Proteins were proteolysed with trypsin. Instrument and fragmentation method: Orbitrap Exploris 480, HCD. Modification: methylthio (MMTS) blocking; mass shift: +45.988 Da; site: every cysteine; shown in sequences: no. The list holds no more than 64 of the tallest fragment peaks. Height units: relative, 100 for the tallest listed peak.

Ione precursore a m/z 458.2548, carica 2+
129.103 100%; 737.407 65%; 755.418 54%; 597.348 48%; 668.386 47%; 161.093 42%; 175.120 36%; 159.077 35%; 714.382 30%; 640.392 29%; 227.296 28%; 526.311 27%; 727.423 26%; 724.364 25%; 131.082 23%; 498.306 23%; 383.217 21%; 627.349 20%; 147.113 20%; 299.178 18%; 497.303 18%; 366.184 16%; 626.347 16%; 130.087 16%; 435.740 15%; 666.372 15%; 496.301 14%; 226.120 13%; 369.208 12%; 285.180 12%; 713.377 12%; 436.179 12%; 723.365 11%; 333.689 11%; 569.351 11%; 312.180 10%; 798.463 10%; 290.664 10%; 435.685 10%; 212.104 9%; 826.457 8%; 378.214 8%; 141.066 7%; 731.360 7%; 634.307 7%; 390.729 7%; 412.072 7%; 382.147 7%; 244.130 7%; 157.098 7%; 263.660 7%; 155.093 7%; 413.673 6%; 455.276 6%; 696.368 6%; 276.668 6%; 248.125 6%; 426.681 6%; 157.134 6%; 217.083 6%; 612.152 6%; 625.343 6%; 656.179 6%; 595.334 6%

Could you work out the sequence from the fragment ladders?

Precursor record: m/z 458.2548 | charge 2+ | neutral mass 914.495 Da.

b series, reading in from the N-terminus, initial value a proton (1.007):
b ion 455.276: +454.269 = an unassigned stretch
b ion 526.311: +71.035 = A
b ion 597.348: +71.037 = A
b ion 668.386: +71.038 = A
b ion 755.418: +87.032 = S
b ion 826.457: +71.039 = A
(MH+ - H2O) less the final b ion: 71.03 = A

Putting the steps together: <454.269>AAASAA. This is not a full sequence.

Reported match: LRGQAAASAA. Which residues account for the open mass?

LRGQ weighs 454.265, for the gap of 454.269.
Calculated mass 914.493 Da; observed 914.495 Da.

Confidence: 99%
What each peak is: [(161.093, "y2"), (248.125, "y3"), (263.660, "b5++"), (290.664, "b6-NH3++"), (299.178, "b6++"), (369.208, "b8-H2O++"), (378.214, "b8++"), (455.276, "b4"), (526.311, "b5"), (569.351, "a6"), (597.348, "b6"), (640.392, "a7"), (668.386, "b7"), (727.423, "a8"), (737.407, "b8-H2O"), (755.418, "b8"), (798.463, "a9"), (826.457, "b9")]